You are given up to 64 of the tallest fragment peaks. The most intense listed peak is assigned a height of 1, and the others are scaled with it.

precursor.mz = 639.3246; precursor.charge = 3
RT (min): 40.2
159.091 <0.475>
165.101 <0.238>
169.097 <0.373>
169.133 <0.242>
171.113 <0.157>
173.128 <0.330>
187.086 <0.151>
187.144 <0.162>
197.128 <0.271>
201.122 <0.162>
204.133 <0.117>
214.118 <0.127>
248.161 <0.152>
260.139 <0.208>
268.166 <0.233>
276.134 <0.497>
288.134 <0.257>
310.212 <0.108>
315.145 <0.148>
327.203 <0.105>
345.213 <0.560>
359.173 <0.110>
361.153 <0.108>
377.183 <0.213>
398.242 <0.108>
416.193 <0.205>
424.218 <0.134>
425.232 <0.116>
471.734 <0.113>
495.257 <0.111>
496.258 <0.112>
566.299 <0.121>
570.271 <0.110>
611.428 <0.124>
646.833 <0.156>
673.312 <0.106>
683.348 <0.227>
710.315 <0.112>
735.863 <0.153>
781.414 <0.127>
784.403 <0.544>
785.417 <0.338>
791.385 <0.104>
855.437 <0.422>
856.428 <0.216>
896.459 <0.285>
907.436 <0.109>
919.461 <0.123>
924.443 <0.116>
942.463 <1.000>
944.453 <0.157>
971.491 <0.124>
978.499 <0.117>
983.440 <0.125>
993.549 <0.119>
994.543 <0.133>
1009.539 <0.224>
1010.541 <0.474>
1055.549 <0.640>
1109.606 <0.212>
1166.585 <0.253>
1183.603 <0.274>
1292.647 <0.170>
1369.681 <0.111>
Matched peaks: 248.16 y2 | 345.21 y3 | 683.35 y6 | 784.40 y7 | 855.44 y8 | 942.46 y9 | 471.73 y9²⁺ | 1055.55 y10 | 1183.60 y11 | 1369.68 y12 | 735.86 y13²⁺ | 171.11 b2 | 327.20 y3-H2O | 924.44 y9-H2O | 1166.59 y11-NH3 | 791.39 y14-NH3²⁺ | 359.17 internal-FQT-H2O | 377.18 internal-FQT | 416.19 internal-QTW | 159.09 W immonium
Match: GIFQTWQLSATNSHPTK (99%)
Mods: none; Chemical formula: C86H130N24O26; Error: -3.6 ppm; Matched intensity: 42%; Backbone bonds with an ion: 11 of 16; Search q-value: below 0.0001; From protein: Nucleoporin NUP133 (NUP133, P36161); Order not fixed by the main ion series: G1-I2, F3-Q4, N12-H14, T16-K17

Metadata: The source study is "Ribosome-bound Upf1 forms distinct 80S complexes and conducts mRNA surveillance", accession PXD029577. This sample is of Saccharomyces cerevisiae origin. The sample: method: Orbitrap Fusion Lumos, C-terminal FLAG tag dataset. Protease used: trypsin.